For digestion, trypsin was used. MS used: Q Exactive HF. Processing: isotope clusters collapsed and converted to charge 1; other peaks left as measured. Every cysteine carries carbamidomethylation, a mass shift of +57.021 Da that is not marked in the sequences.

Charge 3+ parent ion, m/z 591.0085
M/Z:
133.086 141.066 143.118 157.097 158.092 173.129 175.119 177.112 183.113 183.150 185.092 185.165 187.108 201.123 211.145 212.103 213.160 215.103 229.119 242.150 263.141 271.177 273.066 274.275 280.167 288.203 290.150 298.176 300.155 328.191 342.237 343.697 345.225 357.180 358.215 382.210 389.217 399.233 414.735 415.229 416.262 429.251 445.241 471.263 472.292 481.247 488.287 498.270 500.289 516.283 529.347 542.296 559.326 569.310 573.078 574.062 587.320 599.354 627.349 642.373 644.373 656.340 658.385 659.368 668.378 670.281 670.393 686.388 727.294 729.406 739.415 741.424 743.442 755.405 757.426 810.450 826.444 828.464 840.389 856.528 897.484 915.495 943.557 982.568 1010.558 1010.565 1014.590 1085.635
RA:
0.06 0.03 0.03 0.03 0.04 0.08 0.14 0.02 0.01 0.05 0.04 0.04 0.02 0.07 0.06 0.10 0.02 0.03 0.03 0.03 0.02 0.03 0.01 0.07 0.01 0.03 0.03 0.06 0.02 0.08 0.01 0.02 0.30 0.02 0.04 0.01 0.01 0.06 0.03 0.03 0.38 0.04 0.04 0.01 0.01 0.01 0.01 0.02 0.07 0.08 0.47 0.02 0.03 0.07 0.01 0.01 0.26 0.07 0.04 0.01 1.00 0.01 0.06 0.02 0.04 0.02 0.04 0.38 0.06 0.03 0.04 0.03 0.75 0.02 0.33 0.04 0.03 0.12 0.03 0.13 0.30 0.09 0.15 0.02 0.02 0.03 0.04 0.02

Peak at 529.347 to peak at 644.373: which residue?
Here the gap is 115.026, a match for aspartate (D) with its residue mass of 115.027.

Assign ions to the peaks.
175.119  y1+
288.203  y2+
345.225  y3+
416.262  y4+
529.347  y5+
644.373  y6+
743.442  y7+
856.528  y8+
943.557  y9+
1014.590  y10+
1085.635  y11+
185.092  b2+
298.176  b3+
445.241  b4+
516.283  b5+
587.320  b6+
686.388  b7+
757.426  b8+
828.464  b9+
915.495  b10+
158.092  y1-NH3+
271.177  y2-NH3+
399.233  y4-NH3+
627.349  y6-NH3+
280.167  b3-H2O+
498.270  b5-H2O+
569.310  b6-H2O+
668.378  b7-H2O+
739.415  b8-H2O+
810.450  b9-H2O+
897.484  b10-H2O+
1010.565  b11-H2O+
157.097  a2+
488.287  a5+
559.326  a6+
173.129  SL-CO internal
183.113  SL-H2O internal
183.150  PL-CO internal
185.165  LV-CO internal
187.108  VD-CO internal
201.123  SL internal
211.145  PL internal
213.160  LV internal
215.103  VD internal
229.119  DL internal
242.150  AAV internal
290.150  FAA internal
300.155  DLA internal
357.180  DLAG internal
358.215  PLF internal
389.217  FAAV internal
429.251  PLFA internal
500.289  PLFAA internal
599.354  PLFAAV internal

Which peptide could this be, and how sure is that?
- SPLFAAVAASLVDLAGLR | secure, 99%

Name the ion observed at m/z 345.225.
What appears at m/z 345.225 is y3+, namely the last 3 residues (GLR), charge 1+.

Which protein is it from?
catechol O-methyltransferase (SMACR_03043, A0A8S8ZNT0), residues 119 to 136.

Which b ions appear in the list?
b2, b3, b4, b5, b6, b7, b8, b9 and b10.